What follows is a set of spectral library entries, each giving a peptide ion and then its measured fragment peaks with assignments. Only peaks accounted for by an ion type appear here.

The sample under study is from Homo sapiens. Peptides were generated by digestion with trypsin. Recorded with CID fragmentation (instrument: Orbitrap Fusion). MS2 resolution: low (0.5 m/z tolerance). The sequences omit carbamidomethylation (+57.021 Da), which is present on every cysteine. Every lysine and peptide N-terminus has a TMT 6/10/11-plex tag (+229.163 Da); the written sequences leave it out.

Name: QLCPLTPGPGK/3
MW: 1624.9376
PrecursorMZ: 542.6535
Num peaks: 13
265.83 9 y3++
342.96 100 y5++
376.24 5 y1
393.40 10 y6++
471.94 45 b6++
511.47 14 b7-H2O++
530.24 28 y3
587.37 9 y4
631.38 5 b3
684.48 23 y5
685.49 13 y5 iso1
942.57 33 b6
943.67 15 b6 iso1
Confidence: 99%

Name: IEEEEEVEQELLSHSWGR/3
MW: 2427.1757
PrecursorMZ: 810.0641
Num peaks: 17
505.30 54 y4
642.34 66 y5
643.39 19 y5 iso1
729.38 99 y6
737.33 61 b10++
785.62 29 y13++
842.41 46 y7
843.46 30 y7 iso1
955.51 33 y8
956.56 19 y8 iso1
962.87 19 b14++
988.49 81 b6
989.54 32 b6 iso1
1006.07 24 b15++
1087.55 100 b7
1088.57 30 b7 iso1
1216.60 36 b8
Confidence: 99%